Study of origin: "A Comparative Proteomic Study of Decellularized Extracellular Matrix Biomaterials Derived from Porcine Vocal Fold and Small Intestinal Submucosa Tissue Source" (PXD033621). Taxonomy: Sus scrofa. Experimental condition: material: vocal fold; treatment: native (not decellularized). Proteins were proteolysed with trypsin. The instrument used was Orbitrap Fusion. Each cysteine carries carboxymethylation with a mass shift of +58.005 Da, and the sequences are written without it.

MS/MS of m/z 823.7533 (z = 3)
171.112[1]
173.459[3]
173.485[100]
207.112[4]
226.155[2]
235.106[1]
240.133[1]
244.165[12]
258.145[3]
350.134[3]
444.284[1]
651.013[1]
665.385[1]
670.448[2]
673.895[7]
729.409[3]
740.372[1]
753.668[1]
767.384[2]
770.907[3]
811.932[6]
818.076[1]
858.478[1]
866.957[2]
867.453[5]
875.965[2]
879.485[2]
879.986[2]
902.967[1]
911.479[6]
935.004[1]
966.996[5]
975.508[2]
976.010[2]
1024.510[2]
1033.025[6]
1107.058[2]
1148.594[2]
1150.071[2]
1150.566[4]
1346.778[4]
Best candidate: GISFDQAQM[Oxidation]EPSQNHLLLTVPK
Chance of being right: 0.99
Formula: C108H173N29O35S | Theoretical neutral mass: 2468.2370 Da | Precursor error: +0.4 ppm | Share of listed intensity explained: 43% | Bonds covered: 11 of 21 | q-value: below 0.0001 | Precursor neutral mass: 2468.238 Da
Annotated peaks:
b2 171.11
y2-H2O 226.16
b3-H2O 240.13
y2 244.17
b3 258.15
internal-SFD 350.13
y4 444.28
y12-NH3(2+) 665.39
y6 670.45
y12(2+) 673.90
y13-H2O(2+) 729.41
y14(2+) 811.93
prec-NH3(3+) 818.08
y15-H2O(2+) 866.96
y15-NH3(2+) 867.45
y15(2+) 875.97
y16-CH4SO(2+) 879.49
y16-CH4SO(2+) isotope 879.99
y16-NH3(2+) 902.97
y16(2+) 911.48
y17-NH3(2+) 967.00
y17(2+) 975.51
y17(2+) isotope 976.01
y18-NH3(2+) 1024.51
y18(2+) 1033.03
y20(2+) 1150.07
y20(2+) isotope 1150.57
y12 1346.78